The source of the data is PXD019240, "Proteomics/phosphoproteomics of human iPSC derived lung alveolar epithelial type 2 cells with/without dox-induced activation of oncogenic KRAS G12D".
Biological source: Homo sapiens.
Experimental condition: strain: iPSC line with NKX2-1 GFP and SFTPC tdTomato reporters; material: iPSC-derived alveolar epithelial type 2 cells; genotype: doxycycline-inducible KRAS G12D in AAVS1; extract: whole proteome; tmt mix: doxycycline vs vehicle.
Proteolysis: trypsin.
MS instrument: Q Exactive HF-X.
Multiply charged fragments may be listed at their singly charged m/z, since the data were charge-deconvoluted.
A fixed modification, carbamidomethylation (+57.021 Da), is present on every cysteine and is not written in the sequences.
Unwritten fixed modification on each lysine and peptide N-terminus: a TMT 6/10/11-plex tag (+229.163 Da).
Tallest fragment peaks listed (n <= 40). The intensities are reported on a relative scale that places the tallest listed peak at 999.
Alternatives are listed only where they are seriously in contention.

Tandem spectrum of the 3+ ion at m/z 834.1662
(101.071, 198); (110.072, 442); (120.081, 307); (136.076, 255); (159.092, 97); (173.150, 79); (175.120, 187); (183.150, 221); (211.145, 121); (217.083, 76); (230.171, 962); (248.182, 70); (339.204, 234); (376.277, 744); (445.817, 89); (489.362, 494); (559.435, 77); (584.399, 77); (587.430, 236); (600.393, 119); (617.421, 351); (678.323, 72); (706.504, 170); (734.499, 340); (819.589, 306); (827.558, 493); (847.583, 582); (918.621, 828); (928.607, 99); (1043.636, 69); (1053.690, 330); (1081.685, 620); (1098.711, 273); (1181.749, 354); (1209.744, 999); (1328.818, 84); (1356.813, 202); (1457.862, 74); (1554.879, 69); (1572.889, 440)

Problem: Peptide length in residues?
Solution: 15 residues long.

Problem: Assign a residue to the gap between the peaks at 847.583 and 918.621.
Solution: Gap of 71.038 observed, consistent with residue mass 71.037 for alanine (A).

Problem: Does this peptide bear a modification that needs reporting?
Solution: No.

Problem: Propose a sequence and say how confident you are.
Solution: KFIAYQFTDTPLQIK
Confidence: 0.99

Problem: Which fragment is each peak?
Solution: 376.277 y(1) | 489.362 y(2) | 617.421 y(3) | 827.558 y(5) | 928.607 y(6) | 1043.636 y(7) | 587.430 b(1) | 734.499 b(2) | 847.583 b(3) | 918.621 b(4) | 1081.685 b(5) | 1209.744 b(6) | 1356.813 b(7) | 1457.862 b(8) | 1572.889 b(9) | 600.393 y(3)-NH3 | 1554.879 b(9)-H2O | 559.435 a(1) | 706.504 a(2) | 819.589 a(3) | 1053.690 a(5) | 1181.749 a(6) | 1328.818 a(7) | 183.150 internal PL-CO | 211.145 internal PL | 217.083 internal TD | 339.204 internal PLQ | 101.071 Q immonium | 120.081 F immonium | 136.076 Y immonium | 230.171 cleaved tag